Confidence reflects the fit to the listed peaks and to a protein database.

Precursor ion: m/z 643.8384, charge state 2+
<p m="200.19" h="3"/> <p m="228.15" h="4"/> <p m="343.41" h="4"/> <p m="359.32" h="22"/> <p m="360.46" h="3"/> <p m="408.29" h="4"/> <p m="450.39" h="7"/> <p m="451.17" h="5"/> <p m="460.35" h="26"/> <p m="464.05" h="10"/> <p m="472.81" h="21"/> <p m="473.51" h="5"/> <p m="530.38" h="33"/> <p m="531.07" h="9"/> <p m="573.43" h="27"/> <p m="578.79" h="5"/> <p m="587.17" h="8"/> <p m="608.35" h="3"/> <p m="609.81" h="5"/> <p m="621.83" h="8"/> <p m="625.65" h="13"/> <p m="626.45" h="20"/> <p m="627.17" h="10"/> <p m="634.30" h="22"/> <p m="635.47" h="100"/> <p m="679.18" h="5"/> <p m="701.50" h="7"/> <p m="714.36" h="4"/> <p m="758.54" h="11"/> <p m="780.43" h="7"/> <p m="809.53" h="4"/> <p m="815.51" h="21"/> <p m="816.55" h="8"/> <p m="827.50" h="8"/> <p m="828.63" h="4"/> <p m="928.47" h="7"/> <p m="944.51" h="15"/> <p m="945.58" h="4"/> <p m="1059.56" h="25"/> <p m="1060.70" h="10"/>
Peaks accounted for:
530.38,y10++
573.43,y5+
460.35,y4+
1059.56,y10+
359.32,y3+
815.51,y8+
472.81,y9++
944.51,y9+
758.54,y7+
464.05,y9-H2O++
1060.70,y10+ iso1
827.50,b8+
816.55,y8+ iso1
701.50,y6+
928.47,b9+
408.29,y8++
809.53,b8-H2O+
945.58,y9+ iso1
228.15,b2+
828.63,b8+ iso1
714.36,b7+
200.19,a2+
360.46,y3+ iso1
First choice: NIDEGGKITPSR
How sure: high
Alternative assignments: none found
Mods: none; Chemical formula: C53H91N17O20; Precursor error: -0.3 ppm; Explained intensity: 54%; Bonds covered: 8 of 11; Neutral mass: 1285.662 Da; Residues the ladder does not order: N1-I2, P10-R12

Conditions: Species listed for the study: Bathymodiolus thermophilus and Bathymodiolus azoricus. Protein cleavage by trypsin. Fragment m/z values are accurate only to about 0.5.